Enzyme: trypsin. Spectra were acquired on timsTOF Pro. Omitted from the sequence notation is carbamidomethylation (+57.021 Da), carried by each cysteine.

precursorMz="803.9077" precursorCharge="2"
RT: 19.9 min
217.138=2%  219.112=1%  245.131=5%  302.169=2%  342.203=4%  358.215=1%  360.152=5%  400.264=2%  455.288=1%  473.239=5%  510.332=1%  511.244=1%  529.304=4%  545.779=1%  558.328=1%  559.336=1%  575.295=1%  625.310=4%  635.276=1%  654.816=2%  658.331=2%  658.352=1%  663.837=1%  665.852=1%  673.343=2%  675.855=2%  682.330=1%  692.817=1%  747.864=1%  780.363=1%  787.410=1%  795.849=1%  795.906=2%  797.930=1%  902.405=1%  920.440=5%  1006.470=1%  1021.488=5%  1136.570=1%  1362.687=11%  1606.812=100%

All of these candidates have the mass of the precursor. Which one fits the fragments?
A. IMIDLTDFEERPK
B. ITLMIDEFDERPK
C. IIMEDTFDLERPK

(A)
For the b and y ions, the match counts are 12 for A, 4 for B and 5 for C.

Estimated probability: 99%
Interpreted peaks: [(217.138, "a2"), (245.131, "b2"), (342.203, "internal-IDL"), (358.215, "b3"), (400.264, "y3"), (473.239, "b4"), (511.244, "y8(2+)"), (529.304, "y4"), (625.310, "y10(2+)"), (658.352, "y5"), (673.343, "y11-NH3(2+)"), (682.330, "b11(2+)"), (787.410, "y6-H2O"), (920.440, "y7"), (1021.488, "y8"), (1362.687, "y11"), (1606.812, "precursor")]